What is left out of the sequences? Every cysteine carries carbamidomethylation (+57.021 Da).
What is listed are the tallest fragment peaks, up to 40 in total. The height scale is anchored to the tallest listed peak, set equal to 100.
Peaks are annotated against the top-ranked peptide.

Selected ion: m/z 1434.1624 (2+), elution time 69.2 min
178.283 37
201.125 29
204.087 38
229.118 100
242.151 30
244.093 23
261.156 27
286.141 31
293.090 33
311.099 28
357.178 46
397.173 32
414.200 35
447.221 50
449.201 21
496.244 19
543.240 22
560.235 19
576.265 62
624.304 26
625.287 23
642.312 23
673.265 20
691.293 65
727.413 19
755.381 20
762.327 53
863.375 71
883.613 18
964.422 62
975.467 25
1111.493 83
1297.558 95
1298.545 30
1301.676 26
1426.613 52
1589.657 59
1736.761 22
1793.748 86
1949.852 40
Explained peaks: 201.125 a2, 229.118 b2, 242.151 IQ internal, 244.093 QD internal, 261.156 y2, 286.141 DGL internal, 357.178 IQD internal, 414.200 IQDG internal, 447.221 y4, 449.201 DGLY internal, 576.265 y5, 624.304 b6-H2O, 625.287 b6-NH3, 642.312 b6, 691.293 y6, 762.327 y7, 863.375 y8, 964.422 y9, 975.467 b9, 1111.493 y10, 1297.558 y12, 1426.613 y13, 1589.657 y14, 1793.748 y16, 1949.852 y18
First choice: VEIQDGLYGVGFYEGEFTTADEGENK
Estimated confidence: 99%
Mods: none
Precursor error: +9.8 ppm
Explained intensity: 76%
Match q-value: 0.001
Measured neutral mass: 2866.310 Da

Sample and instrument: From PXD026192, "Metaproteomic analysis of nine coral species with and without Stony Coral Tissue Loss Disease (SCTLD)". Metaproteomic survey of the coral holobiont in nine reef-building coral species sampled as apparently healthy colonies or colonies with Stony Coral Tissue Loss Disease (SCTLD), to find molecular traits of disease progression shared across species. The runs here cover six species. Recorded for this sample: organism: Diploria labyrinthiformis; material: coral nubbin (tissue with skeleton). Digest: trypsin. Instrument = Orbitrap Fusion Lumos.